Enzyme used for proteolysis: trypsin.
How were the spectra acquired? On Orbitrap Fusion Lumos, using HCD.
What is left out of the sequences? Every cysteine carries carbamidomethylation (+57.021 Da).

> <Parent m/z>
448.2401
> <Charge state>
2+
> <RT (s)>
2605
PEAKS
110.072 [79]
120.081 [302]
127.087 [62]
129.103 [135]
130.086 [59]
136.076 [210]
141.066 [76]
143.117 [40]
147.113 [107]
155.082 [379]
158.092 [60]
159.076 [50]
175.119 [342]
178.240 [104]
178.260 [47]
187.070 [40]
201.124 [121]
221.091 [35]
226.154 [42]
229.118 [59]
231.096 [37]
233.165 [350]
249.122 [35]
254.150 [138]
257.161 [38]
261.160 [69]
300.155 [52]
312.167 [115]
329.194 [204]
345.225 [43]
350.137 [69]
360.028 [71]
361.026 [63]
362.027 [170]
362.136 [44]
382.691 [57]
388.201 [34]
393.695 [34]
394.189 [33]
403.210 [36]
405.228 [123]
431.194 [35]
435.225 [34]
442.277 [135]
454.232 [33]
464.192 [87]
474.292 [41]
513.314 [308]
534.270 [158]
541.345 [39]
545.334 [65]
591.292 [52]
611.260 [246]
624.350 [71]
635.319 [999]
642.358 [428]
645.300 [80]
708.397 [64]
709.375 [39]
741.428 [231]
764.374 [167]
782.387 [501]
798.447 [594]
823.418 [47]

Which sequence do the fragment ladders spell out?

The precursor, m/z 448.2401 with charge state 2+, has neutral mass 894.466 Da.

y series | from C-terminus | start H2O + H+ (19.018):
y1 175.119: +156.101 = R
y3 405.228: +230.109 = possibly E + T, or M + V (order not shown)
y4 534.270: +129.042 = E
y5 635.319: +101.049 = T
y6 782.387: +147.068 = F
Intact peptide (MH+) less the final y ion: 113.09 = L/I

The steps fix LFTE[230.109]R, where a mass stands for residues that they leave open. L is written for L/I.

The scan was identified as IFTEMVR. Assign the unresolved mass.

- MV: calculated 230.109, observed 230.109
Peptide mass: 894.463 Da (calculated).

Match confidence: 0.98
Matched peaks: {"175.12": "y1 +R", "405.23": "y3 +MV", "534.27": "y4 +E", "635.32": "y5 +T", "782.39": "y6 +F", "261.16": "b2 +IF", "158.09": "y1-NH3", "257.16": "y2-NH3", "388.20": "y3-NH3", "764.37": "y6-H2O", "382.69": "y6-H2O(2+)", "233.17": "a2", "362.14": "internal-TEM", "120.08": "imm(F)"}
Further peaks fit a co-eluting peptide: ADYADLVK [z=2] - y1 147.11, b2 187.07, b3 350.14, y4 474.29, y5 545.33, y6 708.40, y7 823.42